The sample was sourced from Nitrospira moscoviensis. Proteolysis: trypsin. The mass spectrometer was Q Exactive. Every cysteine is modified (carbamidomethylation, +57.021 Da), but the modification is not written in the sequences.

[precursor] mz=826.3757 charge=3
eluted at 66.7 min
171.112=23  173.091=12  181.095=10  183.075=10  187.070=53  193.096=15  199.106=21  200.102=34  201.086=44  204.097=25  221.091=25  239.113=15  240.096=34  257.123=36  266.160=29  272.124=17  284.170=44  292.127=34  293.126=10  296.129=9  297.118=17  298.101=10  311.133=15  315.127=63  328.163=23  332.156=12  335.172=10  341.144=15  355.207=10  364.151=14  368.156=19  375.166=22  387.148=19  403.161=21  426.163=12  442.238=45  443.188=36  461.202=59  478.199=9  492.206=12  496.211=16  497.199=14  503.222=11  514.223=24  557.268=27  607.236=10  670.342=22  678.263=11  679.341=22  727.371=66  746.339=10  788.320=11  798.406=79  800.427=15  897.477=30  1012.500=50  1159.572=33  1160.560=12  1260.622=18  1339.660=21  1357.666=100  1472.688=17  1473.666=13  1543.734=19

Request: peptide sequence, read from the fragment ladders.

The neutral mass is 2476.105 Da for the 3+ precursor at m/z 826.3757.

The y series goes from the C-terminus, and its starting value is water plus a proton (19.018):
y2 284.170: +265.152 = a gap that fits H + K (order open)
y3 355.207: +71.037 = A
y4 442.238: +87.031 = S
y5 557.268: +115.030 = D
y6 670.342: +113.074 = L/I
y7 727.371: +57.029 = G
y8 798.406: +71.035 = A
y9 897.477: +99.071 = V
y10 1012.500: +115.023 = D
y11 1159.572: +147.072 = F
y12 1260.622: +101.050 = T
y13 1357.666: +97.044 = P
y14 1472.688: +115.022 = D
y15 1543.734: +71.046 = A
From the last y ion to the whole peptide (MH+): 933.38 = a gap of unknown composition

In the b series, reading runs from the N-terminus and begins at a proton (1.007):
b? 187.070: +186.063 = a gap that fits W, or A + D, or E + G (order open)
b? 315.127: +128.057 = Q
b? 443.188: +128.061 = Q
b? 514.223: +71.035 = A

b 514.223 plus y 1543.734 differs from the neutral mass plus two protons by 420.16 = a gap of unknown composition

Putting the steps together: [186.063 Da]QQA[420.16 Da]ADPTFDVAGLDSA[265.152 Da]. This is not a full sequence. L stands for leucine or isoleucine, which have the same mass.

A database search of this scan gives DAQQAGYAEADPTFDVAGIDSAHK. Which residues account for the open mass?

DA accounts for the 186.063 gap (calc. 186.064).
GYAE accounts for the 420.16 gap (calc. 420.164).
HK accounts for the 265.152 gap (calc. 265.154).
Peptide mass: 2476.114 Da (calculated).

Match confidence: 0.99
What each peak is: 171.112 [internal VA], 173.091 [internal AE-28], 181.095 [internal PT-18], 183.075 [internal AE-18], 187.070 [b2], 193.096 [internal GY-28], 199.106 [internal PT], 200.102 [internal AQ], 201.086 [internal AE], 221.091 [internal GY], 257.123 [internal QQ], 266.160 [y2-18], 272.124 [internal AEA], 284.170 [y2], 292.127 [internal AGY], 297.118 [b3-18], 298.101 [b3-17], 315.127 [b3], 328.163 [internal AQQ], 355.207 [y3], 364.151 [internal YAE], 387.148 [internal AEAD], 426.163 [b4-17], 442.238 [y4], 443.188 [b4], 461.202 [internal DPTF], 496.211 [b5-18], 497.199 [b5-17], 514.223 [b5], 557.268 [y5], 670.342 [y6], 679.341 [y13^2+], 727.371 [y7], 788.320 [b8-17], 798.406 [y8], 897.477 [y9], 1012.500 [y10], 1159.572 [y11], 1260.622 [y12], 1339.660 [y13-18], 1357.666 [y13], 1472.688 [y14], 1543.734 [y15]